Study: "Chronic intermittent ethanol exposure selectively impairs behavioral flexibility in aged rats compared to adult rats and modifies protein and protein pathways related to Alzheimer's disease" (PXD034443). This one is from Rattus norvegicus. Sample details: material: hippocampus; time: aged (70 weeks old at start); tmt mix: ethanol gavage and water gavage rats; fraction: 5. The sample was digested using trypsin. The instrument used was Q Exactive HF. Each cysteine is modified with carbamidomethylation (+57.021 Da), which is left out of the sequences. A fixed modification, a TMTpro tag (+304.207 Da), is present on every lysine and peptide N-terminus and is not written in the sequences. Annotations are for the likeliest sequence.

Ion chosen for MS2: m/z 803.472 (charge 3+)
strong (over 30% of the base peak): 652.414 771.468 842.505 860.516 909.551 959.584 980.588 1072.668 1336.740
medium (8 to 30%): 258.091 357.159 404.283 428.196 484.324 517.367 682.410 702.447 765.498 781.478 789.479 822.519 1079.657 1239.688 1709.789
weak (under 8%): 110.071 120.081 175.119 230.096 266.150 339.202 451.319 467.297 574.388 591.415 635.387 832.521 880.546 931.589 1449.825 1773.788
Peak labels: 175.119 = y1+, 230.096 = int(PC-CO), 258.091 = int(PC), 266.150 = int(PAP), 339.202 = int(GLPA), 357.159 = int(PCV), 404.283 = b1+, 428.196 = int(PCVA), 467.297 = y4-NH3+, 484.324 = y4+, 517.367 = b2+, 574.388 = b3+, 635.387 = y6-NH3+, 652.414 = y6+, 702.447 = b4+, 765.498 = y7+, 771.468 = b5-H2O+, 789.479 = b5+, 822.519 = y8+, 832.521 = a6+, 842.505 = b6-H2O+, 860.516 = b6+, 909.551 = y9+, 931.589 = a7+, 959.584 = b7+, 980.588 = y10+, 1072.668 = b8+, 1079.657 = y11+, 1239.688 = y12+, 1336.740 = y13+, 1449.825 = y14+
Peptide candidates:
* VIGQSAVLPCVASGLPAPVIR - 0.99
Mods: only the fixed ones
Molecular formula: C102[13C]7H187N27[15N]2O29S
Monoisotopic mass: 2407.3946 Da
Bonds covered: 17 of 20
Source protein: Neogenin (Neo1, P97603)
Neutral mass: 2407.394 Da